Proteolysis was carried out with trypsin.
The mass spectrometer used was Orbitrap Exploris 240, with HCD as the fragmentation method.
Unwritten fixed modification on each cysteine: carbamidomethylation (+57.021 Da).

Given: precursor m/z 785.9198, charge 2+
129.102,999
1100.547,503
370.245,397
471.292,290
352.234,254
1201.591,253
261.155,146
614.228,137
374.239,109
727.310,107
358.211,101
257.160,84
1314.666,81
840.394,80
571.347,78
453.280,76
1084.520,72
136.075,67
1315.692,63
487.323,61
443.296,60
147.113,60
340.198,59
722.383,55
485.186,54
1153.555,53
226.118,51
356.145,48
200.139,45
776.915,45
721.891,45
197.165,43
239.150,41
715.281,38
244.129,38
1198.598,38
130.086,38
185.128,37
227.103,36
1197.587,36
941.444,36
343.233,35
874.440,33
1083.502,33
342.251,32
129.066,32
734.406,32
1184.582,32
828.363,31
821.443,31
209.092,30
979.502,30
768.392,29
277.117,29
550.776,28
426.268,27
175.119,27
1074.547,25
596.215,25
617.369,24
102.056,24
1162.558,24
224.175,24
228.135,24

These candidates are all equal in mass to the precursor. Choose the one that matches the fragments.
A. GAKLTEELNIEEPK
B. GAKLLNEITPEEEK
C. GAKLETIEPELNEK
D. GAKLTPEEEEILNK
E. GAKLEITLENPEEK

Answer: D, GAKLTPEEEEILNK.

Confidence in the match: near certain, 99%
Interpreted peaks:
- 102.056: imm. E
- 129.066: b2
- 129.102: y1-H2O
- 130.086: y1-NH3
- 147.113: y1
- 200.139: internal AK
- 209.092: internal PE-H2O
- 227.103: internal PE
- 228.135: internal LN
- 239.150: b3-H2O
- 244.129: y2-NH3
- 257.160: b3
- 261.155: y2
- 342.251: a4
- 343.233: internal KLT
- 352.234: b4-H2O
- 356.145: internal PEE
- 370.245: b4
- 374.239: y3
- 443.296: a5
- 453.280: b5-H2O
- 471.292: b5
- 485.186: internal PEEE
- 487.323: y4
- 550.776: y9++
- 614.228: internal PEEEE
- 721.891: y12++
- 727.310: internal PEEEEI
- 776.915: precursor-H2O++
- 1084.520: b10
- 1100.547: y9
- 1197.587: b11
- 1198.598: b11 isotope
- 1201.591: y10
- 1314.666: y11